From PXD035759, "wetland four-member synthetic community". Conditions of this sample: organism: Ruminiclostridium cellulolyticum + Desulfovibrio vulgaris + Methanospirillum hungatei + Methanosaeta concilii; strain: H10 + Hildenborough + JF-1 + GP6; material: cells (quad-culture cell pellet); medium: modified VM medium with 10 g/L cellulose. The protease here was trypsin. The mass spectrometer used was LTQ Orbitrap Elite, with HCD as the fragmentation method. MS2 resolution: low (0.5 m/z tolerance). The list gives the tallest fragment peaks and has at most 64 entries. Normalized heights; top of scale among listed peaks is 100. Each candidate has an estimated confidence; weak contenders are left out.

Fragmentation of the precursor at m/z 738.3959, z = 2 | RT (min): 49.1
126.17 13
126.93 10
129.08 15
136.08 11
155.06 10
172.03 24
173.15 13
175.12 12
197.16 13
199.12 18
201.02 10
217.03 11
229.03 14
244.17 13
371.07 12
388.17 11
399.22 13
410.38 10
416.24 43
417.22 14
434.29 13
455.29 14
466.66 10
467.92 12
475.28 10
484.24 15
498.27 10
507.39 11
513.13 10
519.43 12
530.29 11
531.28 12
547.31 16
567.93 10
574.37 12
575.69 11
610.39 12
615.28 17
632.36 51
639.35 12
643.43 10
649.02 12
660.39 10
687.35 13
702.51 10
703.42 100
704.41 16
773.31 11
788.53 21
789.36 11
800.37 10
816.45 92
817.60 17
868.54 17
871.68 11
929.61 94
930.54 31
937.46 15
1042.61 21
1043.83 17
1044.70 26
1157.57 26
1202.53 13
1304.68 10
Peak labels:
ion	m/z
b2-NH3	155.06
b2	172.03
y1	175.12
y4-NH3	399.22
y4	416.24
b4	434.29
b5-NH3	530.29
y5	531.28
b5	547.31
y6-NH3	615.28
y6	632.36
b6	660.39
y7	703.42
y7 13C	704.41
b7	773.31
y8	816.45
y8 13C	817.60
y9	929.61
y9 13C	930.54
y10	1042.61
y11	1157.57
y12	1304.68
Top hit: GNFDILIATDVAAR
Probability: 0.99
Modified residues: none
Elemental formula: C65H106N18O21
Precursor error: -0.5 ppm
Protein's organism: Ruminiclostridium cellulolyticum
Neutral mass: 1474.777 Da